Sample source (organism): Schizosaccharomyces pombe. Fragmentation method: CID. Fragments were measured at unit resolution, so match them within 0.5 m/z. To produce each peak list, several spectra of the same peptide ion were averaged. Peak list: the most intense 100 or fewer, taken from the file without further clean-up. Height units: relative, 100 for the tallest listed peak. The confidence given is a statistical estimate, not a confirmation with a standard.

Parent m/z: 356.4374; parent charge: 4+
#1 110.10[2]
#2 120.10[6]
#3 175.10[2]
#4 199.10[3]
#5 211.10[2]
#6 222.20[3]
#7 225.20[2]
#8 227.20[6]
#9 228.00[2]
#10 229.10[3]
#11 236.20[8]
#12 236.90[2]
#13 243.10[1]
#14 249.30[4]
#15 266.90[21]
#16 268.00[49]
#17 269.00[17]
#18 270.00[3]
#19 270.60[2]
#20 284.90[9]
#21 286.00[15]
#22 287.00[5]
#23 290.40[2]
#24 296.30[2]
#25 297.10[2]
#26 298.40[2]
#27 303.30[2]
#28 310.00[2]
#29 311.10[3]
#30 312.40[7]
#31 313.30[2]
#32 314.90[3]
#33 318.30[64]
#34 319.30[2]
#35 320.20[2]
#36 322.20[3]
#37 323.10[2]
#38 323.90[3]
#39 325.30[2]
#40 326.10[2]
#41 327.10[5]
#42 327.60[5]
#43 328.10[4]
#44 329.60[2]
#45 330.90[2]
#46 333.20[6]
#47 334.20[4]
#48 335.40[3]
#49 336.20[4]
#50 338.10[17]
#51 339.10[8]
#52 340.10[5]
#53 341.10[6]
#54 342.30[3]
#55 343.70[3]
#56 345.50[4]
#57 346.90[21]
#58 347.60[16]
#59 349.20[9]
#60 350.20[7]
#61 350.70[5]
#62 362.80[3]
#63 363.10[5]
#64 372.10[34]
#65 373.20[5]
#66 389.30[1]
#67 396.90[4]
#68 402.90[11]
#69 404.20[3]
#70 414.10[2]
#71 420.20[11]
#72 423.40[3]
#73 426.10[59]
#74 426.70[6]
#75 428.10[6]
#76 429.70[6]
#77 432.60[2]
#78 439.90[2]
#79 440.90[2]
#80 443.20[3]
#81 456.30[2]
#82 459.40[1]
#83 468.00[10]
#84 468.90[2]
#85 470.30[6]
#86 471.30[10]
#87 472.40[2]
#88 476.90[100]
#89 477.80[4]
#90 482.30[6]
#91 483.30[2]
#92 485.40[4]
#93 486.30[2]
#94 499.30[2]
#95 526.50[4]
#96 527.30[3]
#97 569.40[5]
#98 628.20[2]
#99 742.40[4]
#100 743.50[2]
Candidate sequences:
#1 FSHVPLNTGHWK [very strong, 99%]
Bond coverage: 6 of 11
Protein match: Small ribosomal subunit protein mS35 (rsm24, Q09705)
Protein's organism: Schizosaccharomyces pombe
Residues whose order the peaks leave open: S2-V4, N7-G9, W11-K12
Peaks accounted for: 110.10 = immonium H | 284.90 = b5²⁺ | 286.00 = y7³⁺ | 318.30 = y8³⁺ | 333.20 = y2 | 372.10 = b3 or y6²⁺ | 426.10 = y11³⁺ | 470.30 = y3 | 471.30 = b4 | 472.40 = b4 isotope | 476.90 = y8²⁺ | 742.40 = y6 | 743.50 = y6 isotope